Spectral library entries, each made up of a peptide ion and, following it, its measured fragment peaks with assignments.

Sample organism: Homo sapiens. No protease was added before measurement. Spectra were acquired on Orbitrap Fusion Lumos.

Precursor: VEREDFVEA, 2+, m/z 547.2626
102.055	7	imm. E
110.072	1	?
116.071	2	?
120.081	6	imm. F
129.103	8	?
136.076	5	?
155.082	2	?
165.055	2	?
173.093	1	?
178.153	3	?
182.082	9	?
185.093	1	?
185.166	1	?
189.088	1	?
201.088	40	y2-H2O
201.124	2	a2
203.104	2	?
217.083	1	?
219.098	6	y2
226.156	1	?
229.119	4	b2
231.098	1	?
265.119	1	?
283.130	3	?
293.114	2	?
348.157	3	?
385.221	1	b3
437.292	2	?
463.257	2	?
498.233	2	?
514.266	1	b4
595.286	1	?
611.317	1	?
629.292	21	b5
677.292	3	?
682.391	1	?
710.386	7	?
728.397	2	?
748.364	17	a6
758.338	3	?
776.360	98	b6
785.442	1	?
792.376	1	?
793.425	3	?
811.434	4	?
847.434	44	a7
857.413	2	b7-H2O
865.409	2	y7
868.456	1	?
875.429	100	b7
880.419	4	?
894.474	1	?
904.456	1	?
905.404	10	?
911.439	1	?
912.483	7	?
976.477	2	a8
981.474	2	?
994.449	1	y8
1004.472	16	b8
1022.812	2	?
1057.536	3	?
1075.544	2	?
1093.567	5	?
P(correct): 99%